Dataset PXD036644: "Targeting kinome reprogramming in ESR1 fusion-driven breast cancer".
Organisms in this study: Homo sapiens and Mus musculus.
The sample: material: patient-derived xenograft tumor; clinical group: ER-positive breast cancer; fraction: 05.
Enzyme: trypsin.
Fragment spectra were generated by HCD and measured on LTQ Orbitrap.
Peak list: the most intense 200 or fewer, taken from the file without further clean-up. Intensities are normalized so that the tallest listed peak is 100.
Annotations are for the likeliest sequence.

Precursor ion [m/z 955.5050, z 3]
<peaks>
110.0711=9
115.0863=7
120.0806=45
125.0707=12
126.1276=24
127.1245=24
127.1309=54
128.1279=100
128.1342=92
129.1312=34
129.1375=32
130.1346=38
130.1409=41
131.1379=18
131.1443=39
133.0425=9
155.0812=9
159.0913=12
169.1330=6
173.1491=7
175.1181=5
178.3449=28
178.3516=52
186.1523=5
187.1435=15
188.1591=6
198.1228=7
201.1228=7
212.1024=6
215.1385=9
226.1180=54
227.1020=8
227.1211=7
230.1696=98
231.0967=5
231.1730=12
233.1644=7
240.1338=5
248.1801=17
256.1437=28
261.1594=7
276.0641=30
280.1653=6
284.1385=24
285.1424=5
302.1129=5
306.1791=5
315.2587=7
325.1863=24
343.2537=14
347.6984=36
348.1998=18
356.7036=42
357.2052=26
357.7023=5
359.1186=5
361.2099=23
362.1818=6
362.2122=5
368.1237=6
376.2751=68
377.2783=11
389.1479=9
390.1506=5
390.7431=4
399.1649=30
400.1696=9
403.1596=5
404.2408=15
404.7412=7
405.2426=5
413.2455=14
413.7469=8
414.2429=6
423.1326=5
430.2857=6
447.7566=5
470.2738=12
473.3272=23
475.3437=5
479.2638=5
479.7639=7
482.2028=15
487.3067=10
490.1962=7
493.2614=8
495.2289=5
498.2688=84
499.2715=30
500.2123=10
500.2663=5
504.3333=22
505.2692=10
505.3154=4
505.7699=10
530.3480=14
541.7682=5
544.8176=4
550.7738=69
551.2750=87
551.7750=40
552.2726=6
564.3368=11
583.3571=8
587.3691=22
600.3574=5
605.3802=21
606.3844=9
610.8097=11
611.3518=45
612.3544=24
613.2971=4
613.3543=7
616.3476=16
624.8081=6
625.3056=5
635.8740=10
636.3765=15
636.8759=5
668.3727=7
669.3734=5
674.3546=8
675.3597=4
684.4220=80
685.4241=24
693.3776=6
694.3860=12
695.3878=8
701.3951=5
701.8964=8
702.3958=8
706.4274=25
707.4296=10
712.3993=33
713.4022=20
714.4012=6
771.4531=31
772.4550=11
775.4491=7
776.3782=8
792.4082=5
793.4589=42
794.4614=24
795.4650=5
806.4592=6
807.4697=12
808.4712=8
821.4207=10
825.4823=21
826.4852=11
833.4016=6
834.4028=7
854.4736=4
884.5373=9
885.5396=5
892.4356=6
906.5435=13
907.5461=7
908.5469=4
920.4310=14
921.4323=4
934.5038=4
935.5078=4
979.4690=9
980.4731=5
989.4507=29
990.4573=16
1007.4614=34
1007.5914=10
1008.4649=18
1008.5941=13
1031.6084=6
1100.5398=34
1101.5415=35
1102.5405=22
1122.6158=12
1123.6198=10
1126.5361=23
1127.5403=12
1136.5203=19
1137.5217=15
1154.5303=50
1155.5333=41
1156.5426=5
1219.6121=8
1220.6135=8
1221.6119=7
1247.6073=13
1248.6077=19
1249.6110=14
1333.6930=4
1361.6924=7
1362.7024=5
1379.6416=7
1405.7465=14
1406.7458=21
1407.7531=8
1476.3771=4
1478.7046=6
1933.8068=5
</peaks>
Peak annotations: 110.0711: imm(H) | 120.0806: imm(F) | 126.1276: reporter ion | 127.1245: reporter ion | 127.1309: reporter ion | 128.1279: reporter ion | 128.1342: reporter ion | 129.1312: reporter ion | 129.1375: reporter ion | 130.1346: reporter ion | 130.1409: reporter ion | 131.1379: reporter ion | 131.1443: reporter ion | 133.0425: imm(C(cam)) | 159.0913: imm(W) | 230.1696: intact tag | 231.1730: intact tag iso1 | 306.1791: b3 2+ | 347.6984: b4-H2O 2+ | 348.1998: b4-H2O 2+ iso1 | 356.7036: b4 2+ | 357.2052: b4 2+ iso1 | 361.2099: b1 | 362.2122: b1 iso1 | 376.2751: y1 | 377.2783: y1 iso1 | 389.1479: int. LC(cam)D | 390.1506: int. LC(cam)D iso1 | 399.1649: int. PWD | 400.1696: int. PWD iso1 | 403.1596: int. WDT | 404.2408: b5-H2O 2+ | 404.7412: b5-H2O 2+ iso1 | 405.2426: b5-H2O 2+ iso2 | 413.2455: b5 2+ | 413.7469: b5 2+ iso1 | 423.1326: int. C(cam)DF | 470.2738: a2 | 487.3067: y2-NH3 | 490.1962: int. TLC(cam)D | 493.2614: b6 2+ | 498.2688: b2 | 499.2715: b2 iso1 | 500.2123: int. PWDT | 504.3333: y2 | 541.7682: b7-H2O 2+ | 550.7738: b7 2+ | 551.2750: b7 2+ iso1 | 551.7750: b7 2+ iso2 | 552.2726: b7 2+ iso3 | 583.3571: a3 | 587.3691: y3-H2O | 605.3802: y3 | 606.3844: y3 iso1 | 611.3518: b3 | 612.3544: b3 iso1 | 613.2971: int. PWDTL | 613.3543: b3 iso2 | 694.3860: b4-H2O | 695.3878: b4-H2O iso1 | 706.4274: y4 | 707.4296: y4 iso1 | 712.3993: b4 | 713.4022: b4 iso1 | 714.4012: b4 iso2 | 775.4491: y5-H2O | 793.4589: y5 | 794.4614: y5 iso1 | 795.4650: y5 iso2 | 807.4697: b5-H2O | 808.4712: b5-H2O iso1 | 825.4823: b5 | 826.4852: b5 iso1 | 906.5435: y6 | 907.5461: y6 iso1 | 908.5469: y6 iso2 | 1007.5914: y7 | 1008.5941: y7 iso1 | 1100.5398: b7 | 1101.5415: b7 iso1 | 1102.5405: b7 iso2 | 1122.6158: y8 | 1123.6198: y8 iso1 | 1219.6121: a8 | 1220.6135: a8 iso1 | 1221.6119: a8 iso2 | 1247.6073: b8 | 1248.6077: b8 iso1 | 1249.6110: b8 iso2 | 1405.7465: y10 | 1406.7458: y10 iso1 | 1407.7531: y10 iso2
What it could be: {"(tmt)-MHITLC(cam)DFIVPWDTLSTTQK(tmt)": "99%"}
Mods: a TMT 6/10/11-plex tag on the N-terminus, carbamidomethylation on C6 and a TMT 6/10/11-plex tag on K20
Chemical formula: C124[13C]8H208N28[15N]2O36S2
Matched intensity: 62%
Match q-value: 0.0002
Organism: Homo sapiens
Measured neutral mass: 2863.493 Da
Stretches of unproven order: I9-V10, P11-W12